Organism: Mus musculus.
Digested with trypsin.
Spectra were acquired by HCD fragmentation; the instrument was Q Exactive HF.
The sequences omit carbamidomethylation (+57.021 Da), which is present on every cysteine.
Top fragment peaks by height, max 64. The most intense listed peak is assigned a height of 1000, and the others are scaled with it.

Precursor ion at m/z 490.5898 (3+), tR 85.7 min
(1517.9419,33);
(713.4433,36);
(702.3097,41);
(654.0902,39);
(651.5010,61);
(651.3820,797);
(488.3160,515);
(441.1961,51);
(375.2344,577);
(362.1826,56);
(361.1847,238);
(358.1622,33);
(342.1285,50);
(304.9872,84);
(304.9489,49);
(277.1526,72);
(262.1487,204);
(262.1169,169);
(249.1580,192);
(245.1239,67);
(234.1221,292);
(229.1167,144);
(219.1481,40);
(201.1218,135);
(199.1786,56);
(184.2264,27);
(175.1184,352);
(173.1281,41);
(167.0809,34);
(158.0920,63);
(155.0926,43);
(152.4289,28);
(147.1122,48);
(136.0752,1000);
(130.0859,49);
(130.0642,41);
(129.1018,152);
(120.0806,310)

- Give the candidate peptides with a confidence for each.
  NFVEETVYLLSR
Match confidence: secure

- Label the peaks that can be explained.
  175.1184 y(1), 262.1487 y(2), 375.2344 y(3), 488.3160 y(4), 651.3820 y(5), 262.1169 b(2), 361.1847 b(3), 158.0920 y(1)-NH3, 245.1239 y(2)-NH3, 702.3097 b(6)-H2O, 234.1221 a(2), 173.1281 int TV-CO, 201.1218 int TV, 229.1167 int VE, 249.1580 int YL-CO, 277.1526 int YL, 120.0806 immonium F, 136.0752 immonium Y